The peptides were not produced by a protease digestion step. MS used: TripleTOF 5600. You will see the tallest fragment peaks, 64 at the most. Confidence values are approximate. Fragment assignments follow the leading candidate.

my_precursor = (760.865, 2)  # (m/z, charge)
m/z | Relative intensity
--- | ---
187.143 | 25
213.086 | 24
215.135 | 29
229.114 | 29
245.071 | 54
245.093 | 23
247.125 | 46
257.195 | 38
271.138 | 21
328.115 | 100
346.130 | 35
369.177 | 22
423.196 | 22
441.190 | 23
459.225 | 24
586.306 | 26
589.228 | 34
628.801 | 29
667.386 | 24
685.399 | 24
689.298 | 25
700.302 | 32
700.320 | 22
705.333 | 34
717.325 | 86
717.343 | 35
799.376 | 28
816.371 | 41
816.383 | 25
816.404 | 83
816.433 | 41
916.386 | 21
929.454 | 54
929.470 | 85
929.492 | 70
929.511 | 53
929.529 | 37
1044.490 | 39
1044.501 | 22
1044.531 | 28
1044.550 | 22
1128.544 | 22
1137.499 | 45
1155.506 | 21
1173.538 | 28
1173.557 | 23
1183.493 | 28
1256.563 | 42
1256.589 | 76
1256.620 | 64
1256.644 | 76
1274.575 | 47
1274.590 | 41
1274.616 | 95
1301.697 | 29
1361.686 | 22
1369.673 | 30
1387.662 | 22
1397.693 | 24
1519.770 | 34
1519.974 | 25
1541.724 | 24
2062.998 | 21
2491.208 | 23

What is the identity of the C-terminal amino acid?
Aspartate (D)

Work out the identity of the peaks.
m/z 247.13: y2
m/z 705.33: y6
m/z 717.33: b6
m/z 816.38: b7
m/z 929.47: b8
m/z 1044.50: b9
m/z 1173.54: b10
m/z 1274.59: b11
m/z 1387.66: b12
m/z 229.11: y2-H2O
m/z 459.23: y4-H2O
m/z 700.30: b6-NH3
m/z 799.38: b7-NH3
m/z 1155.51: b10-H2O
m/z 1256.59: b11-H2O
m/z 628.80: b11-H2O++
m/z 1369.67: b12-H2O

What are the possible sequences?
KVDENMVIDETLD
Estimated probability: 99%
Other possibilities: -

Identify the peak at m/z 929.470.
m/z 929.470 is assigned as b8, that is, the first 8 residues (KVDENMVI), charge 1+.

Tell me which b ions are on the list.
b6, b7, b8, b9, b10, b11 and b12.

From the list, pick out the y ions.
y2 and y6.